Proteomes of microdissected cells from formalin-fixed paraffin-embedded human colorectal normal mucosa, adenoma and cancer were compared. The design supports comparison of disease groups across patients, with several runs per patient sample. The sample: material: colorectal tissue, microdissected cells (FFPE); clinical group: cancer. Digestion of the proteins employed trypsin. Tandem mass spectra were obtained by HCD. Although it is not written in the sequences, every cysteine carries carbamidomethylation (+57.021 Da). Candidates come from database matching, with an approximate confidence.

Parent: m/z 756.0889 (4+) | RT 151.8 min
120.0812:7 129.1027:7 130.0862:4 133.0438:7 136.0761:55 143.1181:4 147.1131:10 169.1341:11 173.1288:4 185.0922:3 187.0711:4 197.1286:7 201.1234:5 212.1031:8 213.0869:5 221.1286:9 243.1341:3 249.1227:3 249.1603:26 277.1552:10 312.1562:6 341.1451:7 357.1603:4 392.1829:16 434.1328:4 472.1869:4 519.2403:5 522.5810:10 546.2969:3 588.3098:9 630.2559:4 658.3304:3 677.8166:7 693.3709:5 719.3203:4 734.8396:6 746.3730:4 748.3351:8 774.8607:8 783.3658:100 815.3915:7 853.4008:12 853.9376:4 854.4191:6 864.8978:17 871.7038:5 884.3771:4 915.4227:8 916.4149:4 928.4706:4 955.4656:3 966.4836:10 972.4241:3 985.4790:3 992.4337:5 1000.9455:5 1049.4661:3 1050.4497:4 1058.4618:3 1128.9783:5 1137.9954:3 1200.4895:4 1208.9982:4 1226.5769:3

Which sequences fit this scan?
IYDPVCGTDGNTYPNECVLCFENRK
How sure: 99%
Runners-up: n/a

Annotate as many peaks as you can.
120.0812: F immonium | 129.1027: y1-18 | 130.0862: y1-17 | 133.0438: C(cam) immonium | 136.0761: Y immonium | 147.1131: y1 | 169.1341: internal PV-28 | 185.0922: internal DP-28 | 197.1286: internal PV | 212.1031: internal PN | 213.0869: internal DP | 249.1603: a2 | 277.1552: b2 | 312.1562: internal DPV | 341.1451: internal PNE | 357.1603: internal PVC | 392.1829: b3 | 434.1328: internal CGTD | 472.1869: internal DPVC | 522.5810: y12^3 | 546.2969: y4 | 588.3098: b5 | 630.2559: internal PVCGTD | 677.8166: y10^2 | 693.3709: y5 | 734.8396: y11^2 | 748.3351: b6 | 783.3658: y12^2 | 853.4008: y6 | 864.8978: y13^2 | 915.4227: y14^2 | 966.4836: y7 | 992.4337: y16-17^2 | 1000.9455: y16^2 | 1049.4661: y17-18^2 | 1058.4618: y17^2 | 1208.9982: y20-17^2

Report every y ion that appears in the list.
y1, y4, y5, y6, y7, y10, y11, y12, y13, y14, y16 and y17.

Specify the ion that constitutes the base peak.
The peak at m/z 783.3658 comes from y12^2, that is, the last 12 residues (PNECVLCFENRK), charge 2+.